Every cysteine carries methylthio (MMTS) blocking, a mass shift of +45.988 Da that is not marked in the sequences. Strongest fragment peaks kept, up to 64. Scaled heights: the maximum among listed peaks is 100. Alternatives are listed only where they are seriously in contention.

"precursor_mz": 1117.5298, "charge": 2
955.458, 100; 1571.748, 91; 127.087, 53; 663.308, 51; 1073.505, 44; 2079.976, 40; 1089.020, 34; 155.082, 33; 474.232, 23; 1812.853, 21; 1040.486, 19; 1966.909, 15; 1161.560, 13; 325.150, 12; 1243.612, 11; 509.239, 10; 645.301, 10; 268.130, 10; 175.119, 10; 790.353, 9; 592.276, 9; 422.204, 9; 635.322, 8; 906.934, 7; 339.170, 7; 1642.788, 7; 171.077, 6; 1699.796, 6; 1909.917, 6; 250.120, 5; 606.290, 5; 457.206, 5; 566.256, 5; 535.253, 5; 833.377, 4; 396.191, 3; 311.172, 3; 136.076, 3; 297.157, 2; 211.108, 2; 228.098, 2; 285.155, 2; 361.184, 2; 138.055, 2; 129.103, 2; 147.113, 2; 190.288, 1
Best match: GPP(+15.99)GPP(+15.99)GAP(+15.99)GGTGLP(+15.99)GLQGMP(+15.99)GER, probability 75% or something else, probability 25%
Precursor neutral mass: 2233.045 Da
Fragment ions: {"127.087": "a2", "155.082": "b2", "171.077": "int. P(+15.99)G", "175.119": "y1", "211.108": "int. PP(+15.99)", "228.098": "int. P(+15.99)GG", "250.120": "b3-H2O", "268.130": "b3", "297.157": "a4", "325.150": "b4", "339.170": "int. PP(+15.99)GA", "361.184": "y3", "422.204": "b5", "457.206": "y4-NH3", "474.232": "y4", "509.239": "int. P(+15.99)GPP(+15.99)GA", "535.253": "b6", "592.276": "b7", "645.301": "b8-H2O", "663.308": "b8", "790.353": "y7", "833.377": "b10", "906.934": "y19++", "955.458": "y20++", "1040.486": "y22++", "1073.505": "y10", "1089.020": "y23++", "1161.560": "b14", "1243.612": "y12", "1571.748": "y16", "1642.788": "y17", "1699.796": "y18", "1812.853": "y19", "1909.917": "y20", "1966.909": "y21", "2079.976": "y22"}

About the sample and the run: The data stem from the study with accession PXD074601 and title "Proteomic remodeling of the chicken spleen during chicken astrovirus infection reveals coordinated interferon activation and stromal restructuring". Taxonomy: Gallus gallus. Recorded for this sample: strain: specific-pathogen-free White Leghorn; material: spleen; time: 4 days post-infection. Proteins were proteolysed with trypsin. Recorded on Q Exactive.